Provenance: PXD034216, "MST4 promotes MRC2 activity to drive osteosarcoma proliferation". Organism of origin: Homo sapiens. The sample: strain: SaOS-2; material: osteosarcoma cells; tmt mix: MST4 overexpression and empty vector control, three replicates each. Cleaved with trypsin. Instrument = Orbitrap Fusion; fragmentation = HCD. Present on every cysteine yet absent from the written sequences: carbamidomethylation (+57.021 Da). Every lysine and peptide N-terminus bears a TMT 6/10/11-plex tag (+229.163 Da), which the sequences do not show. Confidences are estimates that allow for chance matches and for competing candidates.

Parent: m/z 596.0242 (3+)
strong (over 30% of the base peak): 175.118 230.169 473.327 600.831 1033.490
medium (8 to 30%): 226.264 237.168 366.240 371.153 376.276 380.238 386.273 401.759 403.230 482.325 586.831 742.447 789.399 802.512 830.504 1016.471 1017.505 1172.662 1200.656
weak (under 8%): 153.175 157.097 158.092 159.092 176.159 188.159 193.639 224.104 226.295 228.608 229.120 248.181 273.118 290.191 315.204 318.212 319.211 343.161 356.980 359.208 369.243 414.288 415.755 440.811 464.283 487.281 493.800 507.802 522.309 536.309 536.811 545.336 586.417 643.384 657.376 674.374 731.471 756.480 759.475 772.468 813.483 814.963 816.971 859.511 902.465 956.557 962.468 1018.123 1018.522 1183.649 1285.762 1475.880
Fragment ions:
376.276 y1+ +K
473.327 y2+ +P
237.168 y2++
586.417 y3+ +I
772.468 y5+ +GE
859.511 y6+ +S
956.557 y7+ +P
386.273 b1+ +R
193.639 b1++
759.475 b4+ +IPY
380.238 b4++
830.504 b5+ +A
415.755 b5++
464.283 b6++ +P
507.802 b7++ +S
536.309 b8++ +G
1200.656 b9+ +E
600.831 b9++
657.376 b10++ +I
1172.662 y9-H2O+
586.831 y9-H2O++
482.325 b2-NH3+
290.191 b3-NH3++
742.447 b4-NH3+
813.483 b5-NH3+
1183.649 b9-NH3+
731.471 a4+
802.512 a5+
371.153 internal PSGE
230.169 tag ion
Call: RIPYAPSGEIPK - confident, 99%
Theoretical neutral mass: 1785.0554 Da; Error: -2.6 ppm; Backbone bonds with an ion: 9 of 11; Organism: Homo sapiens; Observed mass: 1785.051 Da; Order not fixed by the main ion series: I2-Y4